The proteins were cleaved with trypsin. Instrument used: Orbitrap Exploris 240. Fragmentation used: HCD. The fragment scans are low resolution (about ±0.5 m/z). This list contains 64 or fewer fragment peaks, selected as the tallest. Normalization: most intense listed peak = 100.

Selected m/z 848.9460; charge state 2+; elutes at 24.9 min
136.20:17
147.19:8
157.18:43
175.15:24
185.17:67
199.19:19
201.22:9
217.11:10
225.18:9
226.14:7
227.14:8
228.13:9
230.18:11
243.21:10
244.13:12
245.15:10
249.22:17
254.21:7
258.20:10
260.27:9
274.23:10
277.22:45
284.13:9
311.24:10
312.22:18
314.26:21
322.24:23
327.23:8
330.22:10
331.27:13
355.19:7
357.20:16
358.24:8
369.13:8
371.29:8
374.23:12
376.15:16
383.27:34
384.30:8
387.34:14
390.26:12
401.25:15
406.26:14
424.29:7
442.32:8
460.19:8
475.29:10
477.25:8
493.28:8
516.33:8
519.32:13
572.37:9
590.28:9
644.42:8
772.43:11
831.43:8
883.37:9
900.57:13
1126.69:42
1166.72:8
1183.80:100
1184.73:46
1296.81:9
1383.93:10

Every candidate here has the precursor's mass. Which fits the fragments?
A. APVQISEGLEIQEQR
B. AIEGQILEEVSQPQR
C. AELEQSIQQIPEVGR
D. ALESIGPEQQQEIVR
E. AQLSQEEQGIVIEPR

Candidate D: ALESIGPEQQQEIVR. In terms of matched b and y ions, the counts are 1 for A, 5 for B, 7 for C, 14 for D and 4 for E.

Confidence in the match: 99%
Interpreted peaks: 157.18 -> a2 or y1-H2O, 175.15 -> y1, 185.17 -> b2, 274.23 -> y2, 314.26 -> b3, 383.27 -> b4-H2O, 384.30 -> b4-H2O+i, 387.34 -> y3, 401.25 -> b4, 516.33 -> y4, 644.42 -> y5, 772.43 -> y6, 900.57 -> y7, 1126.69 -> y9, 1166.72 -> y10-NH3, 1183.80 -> y10, 1184.73 -> y10+i, 1296.81 -> y11, 1383.93 -> y12